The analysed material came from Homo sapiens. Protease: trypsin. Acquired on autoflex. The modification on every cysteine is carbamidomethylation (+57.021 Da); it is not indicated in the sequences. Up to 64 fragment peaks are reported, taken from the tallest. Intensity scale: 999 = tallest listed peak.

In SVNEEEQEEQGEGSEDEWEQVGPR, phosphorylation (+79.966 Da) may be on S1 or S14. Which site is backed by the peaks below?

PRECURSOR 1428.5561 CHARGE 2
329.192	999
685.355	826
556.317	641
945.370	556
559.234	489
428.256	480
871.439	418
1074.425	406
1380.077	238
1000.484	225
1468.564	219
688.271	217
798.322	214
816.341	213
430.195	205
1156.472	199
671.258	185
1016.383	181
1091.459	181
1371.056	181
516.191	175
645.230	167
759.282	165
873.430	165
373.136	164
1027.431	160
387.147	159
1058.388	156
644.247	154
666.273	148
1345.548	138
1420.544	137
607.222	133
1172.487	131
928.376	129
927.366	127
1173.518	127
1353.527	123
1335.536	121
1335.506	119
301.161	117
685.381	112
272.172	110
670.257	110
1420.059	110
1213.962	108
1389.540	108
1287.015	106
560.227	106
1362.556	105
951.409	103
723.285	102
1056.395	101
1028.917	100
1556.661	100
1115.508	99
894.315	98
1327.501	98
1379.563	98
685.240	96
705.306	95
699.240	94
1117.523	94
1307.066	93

The modification resides on S14; written in full, SVNEEEQEEQGEGS(ph)EDEWEQVGPR. There is a fit between b5 at 559.234, b8 at 945.370 and b9 at 1074.425 and S14, and none between b5 at 559.234, b8 at 945.370 and b9 at 1074.425 and S1.

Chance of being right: 99%
Identified fragments:
y2 272.172
y3 329.192
internal-NEE 373.136
internal-EEQ 387.147
y4 428.256
b4 430.195
internal-EEEQ 516.191
y5 556.317
b5 559.234
b6-18 670.257
b6-17 671.258
y6 685.355
b6 688.271
b7-18 798.322
b7 816.341
y7 871.439
b8-18 927.366
b8-18 iso1 928.376
b8 945.370
y8 1000.484
b9-18 1056.395
b9 1074.425
y9 1115.508
y20^2+ 1213.962
y22^2+ 1335.506
parent-98^2+ 1379.563
parent-17^2+ 1420.059
y12 1468.564
y14-98 1556.661